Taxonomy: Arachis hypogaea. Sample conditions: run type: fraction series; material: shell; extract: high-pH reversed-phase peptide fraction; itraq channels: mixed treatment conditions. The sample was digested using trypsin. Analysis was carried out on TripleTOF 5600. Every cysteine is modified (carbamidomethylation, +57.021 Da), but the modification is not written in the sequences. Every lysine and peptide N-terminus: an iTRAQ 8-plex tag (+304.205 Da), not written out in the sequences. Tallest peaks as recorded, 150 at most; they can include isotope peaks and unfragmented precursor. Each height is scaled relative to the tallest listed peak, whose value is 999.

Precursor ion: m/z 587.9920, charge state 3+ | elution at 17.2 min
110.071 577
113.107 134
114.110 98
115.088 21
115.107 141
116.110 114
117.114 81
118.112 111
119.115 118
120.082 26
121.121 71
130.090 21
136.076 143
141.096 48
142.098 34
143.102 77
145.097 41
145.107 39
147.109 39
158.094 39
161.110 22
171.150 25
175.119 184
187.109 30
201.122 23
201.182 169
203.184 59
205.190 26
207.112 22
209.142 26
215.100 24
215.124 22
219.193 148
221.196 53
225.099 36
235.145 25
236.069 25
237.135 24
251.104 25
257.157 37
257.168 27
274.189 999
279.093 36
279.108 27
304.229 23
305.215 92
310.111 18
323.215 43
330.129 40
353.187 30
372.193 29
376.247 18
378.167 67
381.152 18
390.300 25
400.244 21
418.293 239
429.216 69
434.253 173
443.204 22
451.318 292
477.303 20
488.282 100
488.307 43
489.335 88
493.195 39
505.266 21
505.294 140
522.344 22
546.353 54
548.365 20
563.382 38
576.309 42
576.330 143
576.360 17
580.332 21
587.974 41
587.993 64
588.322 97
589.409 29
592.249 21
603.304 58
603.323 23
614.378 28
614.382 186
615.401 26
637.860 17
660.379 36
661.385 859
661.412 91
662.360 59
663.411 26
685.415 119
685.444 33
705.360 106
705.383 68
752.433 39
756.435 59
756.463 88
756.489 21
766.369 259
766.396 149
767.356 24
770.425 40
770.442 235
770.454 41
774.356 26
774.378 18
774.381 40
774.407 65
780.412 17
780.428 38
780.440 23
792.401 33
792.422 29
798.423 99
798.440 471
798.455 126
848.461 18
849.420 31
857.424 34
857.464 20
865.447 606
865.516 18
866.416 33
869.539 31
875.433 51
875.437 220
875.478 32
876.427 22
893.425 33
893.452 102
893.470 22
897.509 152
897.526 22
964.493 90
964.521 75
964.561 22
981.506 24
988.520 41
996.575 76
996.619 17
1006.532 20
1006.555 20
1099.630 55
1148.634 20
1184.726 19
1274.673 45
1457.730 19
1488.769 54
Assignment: LAGDHVVYDVDVR (0.90)
PTMs: only the fixed ones; Calculated monoisotopic mass: 1760.9364 Da; Mass error: +10.1 ppm; Bonds covered: 11 of 12; Protein match: Enhancer of mRNA-decapping protein 4 WD40 repeat region domain-containing protein (Ahy_B01g051986, A0A445ANH3); Observed mass: 1760.954 Da
Assignments: y2 (274.189) | b4 (661.385) | y7 (865.447) | H immonium (110.071) | b5 (798.440) | y6 (766.369) | b1 (418.293) | a5 (770.442) | y1 (175.119) | b6 (897.509) | Y immonium (136.076) | reporter (115.107) | reporter (113.107) | reporter (119.115) | reporter (116.110) | reporter (118.112) | y4 (488.282) | reporter (114.110) | whole tag (305.215) | b2 (489.335) | reporter (117.114) | b7 (996.575) | y8 (964.521) | reporter (121.121) | internal-VYD (378.167) | y5 (603.304) | b3 (546.353) | b11 (1488.769) | b9 (1274.673) | internal-DVD (330.129) | internal-YDVD (493.195) | y1-NH3 (158.094) | b5-H2O (780.428) | y2-NH3 (257.157) | y3-NH3 (372.193) | a1 (390.300) | internal-HV (237.135) | b8^2 (580.332) | internal-AGDH (381.152)
Likely interfering peptide: EAAESTLAAYK, 3+, precursor 588.00. Ions: y1 (451.318) | b2 (505.294) | b3 (576.330) | y2 (614.382) | y3 (685.415) | b5 (792.401) | y5 (869.539) | b6 (893.452) | b7 (1006.532)